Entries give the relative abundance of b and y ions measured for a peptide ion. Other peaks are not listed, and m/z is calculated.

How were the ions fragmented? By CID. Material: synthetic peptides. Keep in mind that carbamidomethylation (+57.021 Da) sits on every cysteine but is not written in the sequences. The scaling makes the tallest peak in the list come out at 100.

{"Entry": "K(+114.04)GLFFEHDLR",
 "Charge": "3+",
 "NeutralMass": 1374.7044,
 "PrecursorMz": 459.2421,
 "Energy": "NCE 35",
 "moz": [175.119,270.648,288.203,300.167,403.230,408.704,413.251,418.719,482.238,487.248,538.780,540.289,544.762,560.319,567.291,601.304,669.331,707.388,816.400,836.430],
 "ab": [5,15,83,3,13,11,7,2,15,12,18,21,100,13,23,3,4,6,2,6],
 "label": ["y1","y4++","y2","b2","y3","y6++","b3","b6++","y7++","b7++","y8++","y4","b8++","b4","y9++","b9++","y5","b5","y6","b6"]}

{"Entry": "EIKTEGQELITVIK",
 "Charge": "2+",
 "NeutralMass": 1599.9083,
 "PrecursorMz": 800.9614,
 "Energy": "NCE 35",
 "moz": [243.134,260.197,359.265,371.229,393.703,458.225,460.313,472.277,500.806,514.767,565.327,571.309,573.397,601.319,615.851,621.832,658.341,671.367,679.898,686.481,727.909,736.440,786.399,815.524,915.442,943.582,1000.604,1028.526,1129.646,1141.610,1230.694,1242.658,1341.726,1358.789,1454.810],
 "ab": [1,7,6,4,1,1,23,8,1,2,5,2,11,13,3,5,8,22,100,16,18,56,12,11,5,11,63,4,42,11,73,3,15,6,10],
 "label": ["b2","y2","y3","b3","b7++","b8++","y4","b4","y9++","b9++","y10++","b10++","y5","b5","y11++","b11++","b6","b12++","y12++","y6","b13++","y13++","b7","y7","b8","y8","y9","b9","y10","b10","y11","b11","b12","y12","b13"]}

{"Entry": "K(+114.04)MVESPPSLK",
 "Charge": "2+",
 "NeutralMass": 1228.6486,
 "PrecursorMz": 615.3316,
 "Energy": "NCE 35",
 "moz": [260.197,345.168,347.229,374.186,428.742,444.282,473.254,485.737,541.334,542.279,602.297,628.366,689.329,757.409,786.381,856.477,883.434,970.466,987.518,1083.550],
 "ab": [4,1,4,27,3,7,54,2,48,12,23,42,23,58,3,100,3,4,8,11],
 "label": ["y2","b5++","y3","b2","y8++","y4","b3","b8++","y5","b9++","b4","y6","b5","y7","b6","y8","b7","b8","y9","b9"]}

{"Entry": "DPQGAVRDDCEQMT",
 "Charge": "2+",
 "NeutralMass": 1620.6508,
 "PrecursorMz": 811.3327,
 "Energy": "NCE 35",
 "moz": [251.106,379.165,469.204,568.273,622.254,668.238,686.283,705.293,724.374,751.804,753.819,839.401,898.292,954.428,1054.393,1114.458,1153.461,1224.498,1243.501,1281.520,1371.559],
 "ab": [1,1,4,7,4,4,69,6,6,100,7,4,1,6,9,6,5,1,10,6,10],
 "label": ["y2","y3","b5","b6","b11++","y5","b12++","y12++","b7","b13++","y13++","b8","y7","b9","y8","b10","y9","y10","b11","y11","b12"]}

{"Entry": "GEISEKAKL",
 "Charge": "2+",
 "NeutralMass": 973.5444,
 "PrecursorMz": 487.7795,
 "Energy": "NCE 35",
 "moz": [187.071,260.197,300.155,331.234,338.205,387.187,394.747,422.232,459.329,516.230,588.372,644.325,675.404,715.362,788.488,843.457],
 "ab": [19,6,9,6,6,8,100,18,32,4,15,3,70,16,23,12],
 "label": ["b2","y2","b3","y3","y6++","b4","y7++","b8++","y4","b5","y5","b6","y6","b7","y7","b8"]}

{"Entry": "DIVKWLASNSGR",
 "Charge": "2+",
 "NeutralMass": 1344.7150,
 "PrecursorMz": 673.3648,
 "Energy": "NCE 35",
 "moz": [229.118,319.172,328.187,433.215,456.282,457.261,509.775,520.247,559.309,591.284,615.851,642.361,704.369,755.445,826.482,890.448,913.514,1018.543,1117.611],
 "ab": [9,3,7,5,6,1,28,20,24,38,14,20,53,14,7,100,2,16,3],
 "label": ["b2","y3","b3","y4","b4","b8++","y9++","y5","y10++","y6","y11++","b5","y7","b6","b7","y8","b8","y9","y10"]}